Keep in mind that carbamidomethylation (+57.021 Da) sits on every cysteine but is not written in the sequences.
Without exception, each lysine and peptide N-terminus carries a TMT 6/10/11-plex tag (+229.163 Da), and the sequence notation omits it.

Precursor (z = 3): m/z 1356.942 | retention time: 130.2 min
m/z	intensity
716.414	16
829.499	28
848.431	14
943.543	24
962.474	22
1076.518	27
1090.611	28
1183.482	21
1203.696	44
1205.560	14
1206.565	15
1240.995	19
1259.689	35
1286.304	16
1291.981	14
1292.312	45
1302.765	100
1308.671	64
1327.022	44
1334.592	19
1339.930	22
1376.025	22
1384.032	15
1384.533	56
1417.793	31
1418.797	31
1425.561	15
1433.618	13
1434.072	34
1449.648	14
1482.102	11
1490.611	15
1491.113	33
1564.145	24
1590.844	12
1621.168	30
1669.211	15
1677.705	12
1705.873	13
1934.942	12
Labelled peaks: 848.431 y5, 962.474 y6, 1076.518 y7, 1205.560 y8, 1334.592 y9, 1384.032 y23^2, 716.414 b5, 829.499 b6, 943.543 b7, 1090.611 b8, 1203.696 b9, 1302.765 b10, 1417.793 b11, 1206.565 y8 iso1, 1418.797 b11 iso1
Call: SATQVLNFLVN(+0.98)GDDGGDGNEEEENEENNNNEDK (55%) or SATQVLNFLVNGDDGGDGNEEEEN(+0.98)EENNNNEDK (25%) or something else (20%)
Localization is not certain.

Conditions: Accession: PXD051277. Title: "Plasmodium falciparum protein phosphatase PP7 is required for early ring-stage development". Source organism: Plasmodium falciparum 3D7. The sample: strain: 3D7 DiCre PP7-HA:loxP; material: schizonts (saponin-lysed parasite pellet); medium: RPMI 1640 with Albumax II in human erythrocytes; extract: SMOAC phosphopeptide enrichment, basic reversed-phase fractionation; tmt channels: vehicle (DMSO) vs rapamycin-induced PP7 disruption, 5 each; fraction: fraction 4. Digest: trypsin. Instrument = Orbitrap Eclipse; fragmentation = CID.